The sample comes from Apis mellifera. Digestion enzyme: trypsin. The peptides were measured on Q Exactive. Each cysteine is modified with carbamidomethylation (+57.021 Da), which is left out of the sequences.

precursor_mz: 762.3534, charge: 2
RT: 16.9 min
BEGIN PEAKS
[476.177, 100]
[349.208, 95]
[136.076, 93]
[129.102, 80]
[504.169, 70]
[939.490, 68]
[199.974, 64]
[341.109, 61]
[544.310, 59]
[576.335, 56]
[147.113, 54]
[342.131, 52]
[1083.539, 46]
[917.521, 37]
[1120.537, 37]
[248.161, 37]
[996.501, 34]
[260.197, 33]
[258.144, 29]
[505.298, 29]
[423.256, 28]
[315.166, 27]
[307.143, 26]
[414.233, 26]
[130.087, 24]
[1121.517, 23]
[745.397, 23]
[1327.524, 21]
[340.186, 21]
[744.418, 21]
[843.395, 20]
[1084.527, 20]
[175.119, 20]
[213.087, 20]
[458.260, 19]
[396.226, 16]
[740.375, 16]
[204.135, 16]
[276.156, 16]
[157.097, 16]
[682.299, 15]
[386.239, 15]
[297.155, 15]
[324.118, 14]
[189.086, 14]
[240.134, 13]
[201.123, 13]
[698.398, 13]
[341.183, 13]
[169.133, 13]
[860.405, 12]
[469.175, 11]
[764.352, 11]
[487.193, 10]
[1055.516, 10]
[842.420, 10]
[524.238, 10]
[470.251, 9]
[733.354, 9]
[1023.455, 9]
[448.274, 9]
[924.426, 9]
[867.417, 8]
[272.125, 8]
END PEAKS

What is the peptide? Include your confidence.
STTNPYQNDLNEK
Assignment confidence: 99%

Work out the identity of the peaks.
y1-H2O (129.10), y1-NH3 (130.09), Y immonium (136.08), y1 (147.11), b2 (189.09), y2-H2O (258.14), b3-H2O (272.13), y2 (276.16), y7-NH3 (843.40), y7 (860.41), y8 (1023.46), y9 (1120.54)

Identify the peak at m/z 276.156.
m/z: 276.156 | Ion: y2 | Description: the last 2 residues (EK), charge 1+

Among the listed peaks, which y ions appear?
y1, y2, y7, y8 and y9.

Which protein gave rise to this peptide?
Sequestosome-1 (LOC408686, A0A7M7R5H0), residues 102 to 114.

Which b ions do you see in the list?
b2.